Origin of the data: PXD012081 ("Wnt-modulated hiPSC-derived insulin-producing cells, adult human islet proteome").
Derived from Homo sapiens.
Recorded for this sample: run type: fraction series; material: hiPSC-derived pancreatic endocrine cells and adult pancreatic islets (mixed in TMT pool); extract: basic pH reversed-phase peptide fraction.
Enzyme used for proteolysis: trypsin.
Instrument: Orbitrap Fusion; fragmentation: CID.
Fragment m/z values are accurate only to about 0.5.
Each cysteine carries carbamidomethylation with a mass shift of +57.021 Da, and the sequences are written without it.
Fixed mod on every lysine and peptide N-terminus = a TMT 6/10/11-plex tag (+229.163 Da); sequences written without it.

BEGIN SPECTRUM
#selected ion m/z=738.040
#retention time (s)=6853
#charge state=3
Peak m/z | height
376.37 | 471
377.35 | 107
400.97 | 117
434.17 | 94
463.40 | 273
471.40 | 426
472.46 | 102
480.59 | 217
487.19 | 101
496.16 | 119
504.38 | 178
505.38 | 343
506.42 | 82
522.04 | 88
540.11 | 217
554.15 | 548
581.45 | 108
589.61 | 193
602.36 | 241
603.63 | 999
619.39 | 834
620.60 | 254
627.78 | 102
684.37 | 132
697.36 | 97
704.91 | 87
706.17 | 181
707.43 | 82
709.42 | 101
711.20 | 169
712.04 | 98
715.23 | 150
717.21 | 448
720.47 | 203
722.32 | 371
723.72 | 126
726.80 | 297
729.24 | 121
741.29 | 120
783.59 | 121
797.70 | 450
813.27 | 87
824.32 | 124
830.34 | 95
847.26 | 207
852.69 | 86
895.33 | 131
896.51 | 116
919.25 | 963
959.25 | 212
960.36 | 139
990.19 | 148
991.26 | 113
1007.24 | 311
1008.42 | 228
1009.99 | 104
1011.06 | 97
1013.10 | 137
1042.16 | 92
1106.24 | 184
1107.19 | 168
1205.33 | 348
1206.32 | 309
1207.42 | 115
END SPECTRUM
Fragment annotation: 376.37 y1, 505.38 y2, 619.39 y3, 847.26 y5, 1007.24 y6, 697.36 b4, 959.25 b6, 1205.33 b8, 603.63 b8(2+), 797.70 b11(2+), 919.25 b13(2+), 487.19 y2-H2O, 715.23 y4-NH3, 540.11 a3, 554.15 y7(2+) or b7(2+), 1106.24 y7 or b7, 377.35 y1 iso1, 506.42 y2 iso1, 960.36 b6 iso1, 1008.42 y6 iso1, 1206.32 b8 iso1
Sequence: IQPEDM(+15.99)FVCDINEK, 99%
Theoretical neutral mass: 2211.0957 Da
Matched intensity: 52%
From protein: Methylthioribulose-1-phosphate dehydratase (APIP, Q96GX9)
Species: Homo sapiens